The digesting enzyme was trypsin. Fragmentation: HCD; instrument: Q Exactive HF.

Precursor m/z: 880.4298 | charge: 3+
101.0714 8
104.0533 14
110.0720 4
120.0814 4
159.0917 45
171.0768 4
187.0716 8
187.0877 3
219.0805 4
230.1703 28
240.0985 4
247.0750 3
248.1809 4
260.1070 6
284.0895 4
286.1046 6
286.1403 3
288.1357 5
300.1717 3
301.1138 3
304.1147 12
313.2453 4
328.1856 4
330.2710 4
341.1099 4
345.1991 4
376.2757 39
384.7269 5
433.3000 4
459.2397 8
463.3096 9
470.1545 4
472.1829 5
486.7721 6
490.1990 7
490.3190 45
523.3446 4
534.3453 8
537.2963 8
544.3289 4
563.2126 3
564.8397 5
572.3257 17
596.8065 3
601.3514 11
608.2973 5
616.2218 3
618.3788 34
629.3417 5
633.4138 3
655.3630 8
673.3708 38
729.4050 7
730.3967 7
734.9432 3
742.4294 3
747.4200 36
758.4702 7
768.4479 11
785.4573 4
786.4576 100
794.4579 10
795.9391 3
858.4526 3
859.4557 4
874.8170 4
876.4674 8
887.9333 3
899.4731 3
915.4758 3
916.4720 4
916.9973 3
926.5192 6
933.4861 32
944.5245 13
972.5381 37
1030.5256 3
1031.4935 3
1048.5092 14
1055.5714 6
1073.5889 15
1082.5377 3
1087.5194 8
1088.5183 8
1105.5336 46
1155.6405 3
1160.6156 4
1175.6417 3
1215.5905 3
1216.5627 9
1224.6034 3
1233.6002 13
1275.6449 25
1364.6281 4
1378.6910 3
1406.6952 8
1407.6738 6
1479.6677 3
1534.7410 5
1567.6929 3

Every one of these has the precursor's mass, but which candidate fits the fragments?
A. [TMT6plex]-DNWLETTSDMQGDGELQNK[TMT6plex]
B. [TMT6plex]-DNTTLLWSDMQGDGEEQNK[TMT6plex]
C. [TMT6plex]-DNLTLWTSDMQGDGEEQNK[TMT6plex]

Choice C, [TMT6plex]-DNLTLWTSDMQGDGEEQNK[TMT6plex].

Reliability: 0.99
Labelled peaks: imm Q 101.0714, imm M 104.0533, imm W 159.0917, int(GE) 187.0716, int(DM-28) 219.0805, tag ion 230.1703, int(DM) 247.0750, int(MQ) 260.1070, int(TSD-18) 286.1046, int(WT) 288.1357, int(LW) 300.1717, int(QGD) 301.1138, int(TSD) 304.1147, b1 345.1991, y1 376.2757, b2 459.2397, y2 490.3190, a3 544.3289, b3 572.3257, y3-17 601.3514, y9-18^2 608.2973, y3 618.3788, b4-18 655.3630, b4 673.3708, y4-18 729.4050, y4-17 730.3967, y4 747.4200, b5-18 768.4479, b5 786.4576, y5-18 858.4526, y5 876.4674, y6-18 915.4758, y6-17 916.4720, y6 933.4861, b6 972.5381, y7-17 1031.4935, y7 1048.5092, b7-18 1055.5714, b7 1073.5889, y8-18 1087.5194, y8-17 1088.5183, y8 1105.5336, b8 1160.6156, y9-18 1215.5905, y9-17 1216.5627, y9 1233.6002, b9 1275.6449, y10 1364.6281, a10 1378.6910, b10 1406.6952, y11 1479.6677, b11 1534.7410